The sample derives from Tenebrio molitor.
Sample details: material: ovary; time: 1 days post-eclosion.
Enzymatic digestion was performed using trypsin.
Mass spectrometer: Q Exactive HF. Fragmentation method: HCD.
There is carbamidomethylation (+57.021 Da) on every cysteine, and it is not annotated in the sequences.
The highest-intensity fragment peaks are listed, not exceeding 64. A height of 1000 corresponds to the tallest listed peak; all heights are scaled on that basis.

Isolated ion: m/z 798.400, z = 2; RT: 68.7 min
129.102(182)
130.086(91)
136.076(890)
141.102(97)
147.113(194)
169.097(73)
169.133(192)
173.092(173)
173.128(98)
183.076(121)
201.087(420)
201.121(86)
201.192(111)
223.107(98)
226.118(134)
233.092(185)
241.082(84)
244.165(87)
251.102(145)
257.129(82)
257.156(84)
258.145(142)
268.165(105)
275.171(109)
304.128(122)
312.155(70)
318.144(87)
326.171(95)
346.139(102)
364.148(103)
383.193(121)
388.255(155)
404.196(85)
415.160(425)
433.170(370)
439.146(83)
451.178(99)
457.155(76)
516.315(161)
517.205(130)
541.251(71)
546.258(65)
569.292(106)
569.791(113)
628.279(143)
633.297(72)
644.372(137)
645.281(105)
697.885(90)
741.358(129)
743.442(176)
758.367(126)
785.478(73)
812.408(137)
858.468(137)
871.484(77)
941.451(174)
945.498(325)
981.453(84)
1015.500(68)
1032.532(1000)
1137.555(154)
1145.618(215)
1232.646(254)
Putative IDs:
#1 EAYSISSDVQQIQK [99%]
Modifications: none | Chemical formula: C68H110N18O26 | Monoisotopic mass: 1594.7839 Da | Share of listed intensity explained: 61% | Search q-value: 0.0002 | Residues the ladder does not order: E1-A2
Marked peaks:
  129.10 y(1)-H2O
  130.09 y(1)-NH3
  136.08 immonium Y
  147.11 y(1)
  173.09 a(2)
  173.13 internal-SI-CO
  183.08 b(2)-H2O
  201.09 b(2)
  201.12 internal-SI
  223.11 internal-YS-CO
  233.09 internal-YS-H2O
  251.10 internal-YS
  258.15 y(2)-NH3
  275.17 y(2)
  346.14 b(3)-H2O
  364.15 b(3)
  388.26 y(3)
  433.17 b(4)-H2O
  451.18 b(4)
  516.32 y(4)
  546.26 b(5)-H2O
  644.37 y(5)
  743.44 y(6)
  858.47 y(7)
  945.50 y(8)
  1015.50 y(9)-NH3
  1032.53 y(9)
  1145.62 y(10)
  1232.65 y(11)